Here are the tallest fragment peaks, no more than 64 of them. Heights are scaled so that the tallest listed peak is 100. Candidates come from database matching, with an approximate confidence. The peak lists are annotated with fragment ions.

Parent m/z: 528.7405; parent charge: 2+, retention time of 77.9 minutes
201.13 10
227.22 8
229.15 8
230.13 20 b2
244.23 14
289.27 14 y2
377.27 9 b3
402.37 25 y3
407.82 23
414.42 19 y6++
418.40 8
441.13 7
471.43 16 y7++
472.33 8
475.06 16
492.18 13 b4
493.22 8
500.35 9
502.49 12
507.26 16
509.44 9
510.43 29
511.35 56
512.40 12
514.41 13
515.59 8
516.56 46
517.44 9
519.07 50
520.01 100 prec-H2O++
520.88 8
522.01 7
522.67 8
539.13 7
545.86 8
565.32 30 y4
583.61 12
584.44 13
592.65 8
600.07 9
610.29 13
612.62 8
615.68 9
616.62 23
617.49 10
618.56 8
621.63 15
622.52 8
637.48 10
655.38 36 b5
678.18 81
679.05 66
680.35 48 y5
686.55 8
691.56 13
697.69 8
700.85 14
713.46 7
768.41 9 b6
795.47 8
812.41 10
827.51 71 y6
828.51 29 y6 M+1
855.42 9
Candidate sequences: {"DNFDYLNR": 0.99}
Formula: C46H65N13O16
Calculated monoisotopic mass: 1055.4672 Da
Error: -0.7 ppm
Share of listed intensity explained: 36%
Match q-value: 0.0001
Precursor neutral mass: 1055.466 Da
Stretches of unproven order: N7-R8

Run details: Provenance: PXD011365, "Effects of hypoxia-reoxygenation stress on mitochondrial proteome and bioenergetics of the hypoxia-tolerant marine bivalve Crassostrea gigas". Species sampled: Magallana gigas. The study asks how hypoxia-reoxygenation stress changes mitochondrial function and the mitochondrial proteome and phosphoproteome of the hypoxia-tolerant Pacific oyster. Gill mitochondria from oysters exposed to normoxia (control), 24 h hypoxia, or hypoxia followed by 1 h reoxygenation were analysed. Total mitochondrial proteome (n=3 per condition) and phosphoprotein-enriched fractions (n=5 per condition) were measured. Conditions of this sample: material: gill mitochondria; extract: phosphoprotein-enriched mitochondrial proteins. Enzyme used for proteolysis: trypsin. Note that fragmentation was by CID. Fragment masses are of low resolution, good to about 0.5 m/z.